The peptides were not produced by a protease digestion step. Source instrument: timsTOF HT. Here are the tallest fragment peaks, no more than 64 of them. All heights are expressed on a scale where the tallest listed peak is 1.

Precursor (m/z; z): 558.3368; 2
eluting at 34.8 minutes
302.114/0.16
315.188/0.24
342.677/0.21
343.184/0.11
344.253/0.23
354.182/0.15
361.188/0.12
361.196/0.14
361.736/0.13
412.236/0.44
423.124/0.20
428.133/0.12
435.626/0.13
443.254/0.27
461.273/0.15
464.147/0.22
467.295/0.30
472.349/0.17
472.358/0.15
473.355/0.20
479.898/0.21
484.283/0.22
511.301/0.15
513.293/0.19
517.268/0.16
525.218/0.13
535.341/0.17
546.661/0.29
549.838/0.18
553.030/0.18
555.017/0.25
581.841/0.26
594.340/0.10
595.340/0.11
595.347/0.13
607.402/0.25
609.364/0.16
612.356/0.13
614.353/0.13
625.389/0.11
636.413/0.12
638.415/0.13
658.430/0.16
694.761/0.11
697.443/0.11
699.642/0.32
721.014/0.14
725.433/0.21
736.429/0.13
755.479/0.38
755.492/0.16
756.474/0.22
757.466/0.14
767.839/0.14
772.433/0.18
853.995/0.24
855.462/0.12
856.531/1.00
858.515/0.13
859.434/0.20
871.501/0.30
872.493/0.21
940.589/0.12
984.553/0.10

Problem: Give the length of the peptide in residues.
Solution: 9 residues in total.

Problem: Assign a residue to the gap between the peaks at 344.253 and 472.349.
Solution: A difference of 128.096 is observed; it matches lysine (K), residue mass 128.095.

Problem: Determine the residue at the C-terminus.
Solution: Leucine or isoleucine (L/I).

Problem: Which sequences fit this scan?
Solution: MKTPWKVLL [high, 99%]

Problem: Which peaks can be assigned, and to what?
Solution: 343.184 (b3-H2O); 344.253 (y3); 361.188 (b3); 412.236 (int. PWK); 472.349 (y4); 484.283 (b8-NH3++); 511.301 (int. PWKV); 658.430 (y5); 755.479 (y6); 856.531 (y7); 871.501 (b7); 984.553 (b8)

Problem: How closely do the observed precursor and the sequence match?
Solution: Theoretical m/z 558.3359; mass error +1.6 ppm.

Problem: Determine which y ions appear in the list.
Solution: y3, y4, y5, y6 and y7.

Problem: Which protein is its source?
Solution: Dipeptidyl peptidase 4 (Dpp4, P28843), residues 1 to 9.